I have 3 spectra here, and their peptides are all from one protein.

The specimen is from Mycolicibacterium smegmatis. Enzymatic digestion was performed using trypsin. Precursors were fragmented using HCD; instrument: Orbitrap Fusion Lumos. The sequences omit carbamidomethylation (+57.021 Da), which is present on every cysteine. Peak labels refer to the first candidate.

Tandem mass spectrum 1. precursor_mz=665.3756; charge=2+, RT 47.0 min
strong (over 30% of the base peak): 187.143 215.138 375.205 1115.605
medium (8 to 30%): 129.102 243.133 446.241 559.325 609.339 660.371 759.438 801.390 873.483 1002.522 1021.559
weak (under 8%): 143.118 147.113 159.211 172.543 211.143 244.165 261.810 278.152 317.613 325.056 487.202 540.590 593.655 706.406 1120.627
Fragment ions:
147.113 y1
278.152 y2
375.205 y3
446.241 y4
559.325 y5
660.371 y6
759.438 y7
873.483 y8
1002.522 y9
1115.605 y10
215.138 b2
129.102 y1-H2O
187.143 a2
243.133 int(LE)
Shortlist:
1) TILENVTLAPMK (prob. 99%)

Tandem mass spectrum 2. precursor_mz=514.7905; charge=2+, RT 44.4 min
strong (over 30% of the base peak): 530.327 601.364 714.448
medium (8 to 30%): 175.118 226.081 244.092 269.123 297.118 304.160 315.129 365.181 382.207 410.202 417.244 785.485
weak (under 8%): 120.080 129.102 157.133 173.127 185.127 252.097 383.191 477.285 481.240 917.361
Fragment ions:
175.118 y1
304.160 y2
417.244 y3
530.327 y4
601.364 y5
714.448 y6
785.485 y7
244.092 b2
315.129 b3
226.081 b2-H2O
297.118 b3-H2O
410.202 b4-H2O
481.240 b5-H2O
157.133 int(AL-CO)
185.127 int(AL)
Shortlist:
1) ENALALLER (prob. 99%)

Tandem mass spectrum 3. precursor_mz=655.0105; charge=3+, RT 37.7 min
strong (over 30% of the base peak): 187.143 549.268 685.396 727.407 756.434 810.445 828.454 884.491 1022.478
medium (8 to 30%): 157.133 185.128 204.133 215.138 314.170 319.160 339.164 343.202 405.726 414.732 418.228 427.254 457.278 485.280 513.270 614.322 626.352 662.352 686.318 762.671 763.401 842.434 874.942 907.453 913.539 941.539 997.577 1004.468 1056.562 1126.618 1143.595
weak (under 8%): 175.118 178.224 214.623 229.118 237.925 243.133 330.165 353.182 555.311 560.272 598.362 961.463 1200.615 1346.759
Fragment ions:
204.133 y2
319.160 y3
418.228 y4
549.268 y5
662.352 y6
763.401 y7
907.453 y9
1022.478 y10
874.942 y16++
215.138 b2
485.280 b4
598.362 b5
727.407 b6
828.454 b7
414.732 b7++
941.539 b8
1056.562 b9
1143.595 b10
1200.615 b11
1004.468 y10-H2O
810.445 b7-H2O
405.726 b7-H2O++
187.143 a2
913.539 a8
229.118 int(ID)
243.133 int(LE)
330.165 int(TID)
Shortlist:
1) TINRLETIDSGTIMVDGK (prob. 99%)
Looks chimeric with: ALELQAPSVVQR, charge 2, m/z 655.87; its peaks: y1 175.118, b2 185.128, b3 314.170, b4 427.254, b5 555.311, b6 626.352, y6 685.396, y7 756.434, y8 884.491, y9 997.577, y10 1126.618

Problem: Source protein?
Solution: ABC-type polar-amino-acid transporter (MSMEI_2661, I7G996).

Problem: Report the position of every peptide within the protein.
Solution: TINRLETIDSGTIMVDGK (65-82), TILENVTLAPMK (112-123), ENALALLER (134-142).

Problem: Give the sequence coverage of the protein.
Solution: 39 of 261 residues (15%).